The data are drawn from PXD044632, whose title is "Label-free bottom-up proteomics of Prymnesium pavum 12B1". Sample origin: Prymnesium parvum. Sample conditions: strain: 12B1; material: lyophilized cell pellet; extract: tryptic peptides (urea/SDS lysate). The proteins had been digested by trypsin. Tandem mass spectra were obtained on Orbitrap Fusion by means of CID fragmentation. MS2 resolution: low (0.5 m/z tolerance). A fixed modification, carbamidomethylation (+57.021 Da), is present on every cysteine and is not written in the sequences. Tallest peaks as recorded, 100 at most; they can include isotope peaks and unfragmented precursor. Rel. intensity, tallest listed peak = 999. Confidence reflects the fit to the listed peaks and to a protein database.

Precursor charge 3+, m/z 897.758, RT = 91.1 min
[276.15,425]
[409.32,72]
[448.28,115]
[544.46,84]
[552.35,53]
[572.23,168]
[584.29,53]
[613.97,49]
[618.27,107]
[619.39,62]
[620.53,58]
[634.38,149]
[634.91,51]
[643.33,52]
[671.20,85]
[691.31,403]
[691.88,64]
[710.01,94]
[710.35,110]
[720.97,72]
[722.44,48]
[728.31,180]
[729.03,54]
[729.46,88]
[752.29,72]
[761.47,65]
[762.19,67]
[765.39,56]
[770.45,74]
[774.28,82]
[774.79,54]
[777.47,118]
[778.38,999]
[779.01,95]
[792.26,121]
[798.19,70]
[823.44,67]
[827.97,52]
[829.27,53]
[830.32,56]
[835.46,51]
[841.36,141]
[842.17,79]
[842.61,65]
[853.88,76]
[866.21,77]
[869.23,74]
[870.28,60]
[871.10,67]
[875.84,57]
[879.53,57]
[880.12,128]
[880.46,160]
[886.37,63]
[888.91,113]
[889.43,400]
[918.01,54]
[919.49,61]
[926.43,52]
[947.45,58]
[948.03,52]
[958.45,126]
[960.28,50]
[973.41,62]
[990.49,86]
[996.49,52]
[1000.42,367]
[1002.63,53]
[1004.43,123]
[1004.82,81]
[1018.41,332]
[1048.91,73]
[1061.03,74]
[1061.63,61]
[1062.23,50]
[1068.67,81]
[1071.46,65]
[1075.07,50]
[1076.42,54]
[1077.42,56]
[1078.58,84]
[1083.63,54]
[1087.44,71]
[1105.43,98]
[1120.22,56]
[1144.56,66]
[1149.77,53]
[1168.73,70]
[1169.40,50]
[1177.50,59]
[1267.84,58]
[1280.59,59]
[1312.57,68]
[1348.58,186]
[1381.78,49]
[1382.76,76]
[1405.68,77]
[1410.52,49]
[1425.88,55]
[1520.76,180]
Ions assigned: 409.32 (y3) | 572.23 (y4) | 671.20 (y5) | 728.31 (y6) | 829.27 (y7) | 958.45 (y8) | 1071.46 (y9) | 634.38 (y11 2+) | 1381.78 (y12) | 691.31 (y12 2+) | 827.97 (y15 2+) | 584.29 (b7) | 770.45 (b9) | 841.36 (b10) | 761.47 (b17 2+) | 710.35 (y6-H2O) | 823.44 (b10-H2O) | 842.17 (b10 isotope)
Proposed peptides:
  ETPGAAGDAAPVMAANPVIETGVYM[+15.9949]SR: high, 99%
Modified residues: oxidation on M25
Molecular formula: C114H183N31O40S2
Calculated mass: 2690.2680 Da
Bond coverage: 14 of 26
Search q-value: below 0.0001
Source protein: PH domain-containing protein (AB1Y20_014617, A0AB34ICK0)
Location: 328-354